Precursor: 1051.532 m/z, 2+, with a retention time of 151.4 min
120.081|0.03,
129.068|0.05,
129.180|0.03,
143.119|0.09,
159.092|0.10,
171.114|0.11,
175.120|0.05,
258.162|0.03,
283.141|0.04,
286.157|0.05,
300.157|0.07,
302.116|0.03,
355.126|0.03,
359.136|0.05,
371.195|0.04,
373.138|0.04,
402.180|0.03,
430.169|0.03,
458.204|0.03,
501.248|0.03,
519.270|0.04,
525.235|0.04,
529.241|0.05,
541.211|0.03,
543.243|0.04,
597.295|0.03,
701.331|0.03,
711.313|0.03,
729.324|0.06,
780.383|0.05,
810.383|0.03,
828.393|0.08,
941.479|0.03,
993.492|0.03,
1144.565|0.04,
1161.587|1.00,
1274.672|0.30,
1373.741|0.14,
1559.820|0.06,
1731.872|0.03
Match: GLEAGDWVIPANVNFGTWR (0.99)
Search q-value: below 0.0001
Source protein: enoyl-[acyl-carrier-protein] reductase (ETR1, A0A1D8PIW1)
Assigned peaks: {"imm F": 120.081, "a2": 143.119, "imm W": 159.092, "b2": 171.114, "y1": 175.120, "int. WV-28": 258.162, "int. PAN": 283.141, "int. WV": 286.157, "b3": 300.157, "int. DW": 302.116, "int. GDW": 359.136, "b4": 371.195, "int. EAGD": 373.138, "int. GDWV": 458.204, "y4": 519.270, "b6-18": 525.235, "b6": 543.243, "a7": 701.331, "b7-18": 711.313, "b7": 729.324, "y6": 780.383, "b8-18": 810.383, "b8": 828.393, "b9": 941.479, "y8": 993.492, "y10-17": 1144.565, "y10": 1161.587, "y11": 1274.672, "y12": 1373.741, "y13": 1559.820, "y15": 1731.872}

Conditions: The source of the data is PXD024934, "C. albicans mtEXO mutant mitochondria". Sample source (organism): Candida albicans. Experimental condition: material: isolated mitochondria; extract: FASP trypsin digest. The peptides result from digestion with trypsin. Instrument: LTQ Orbitrap Elite (fragmentation by HCD).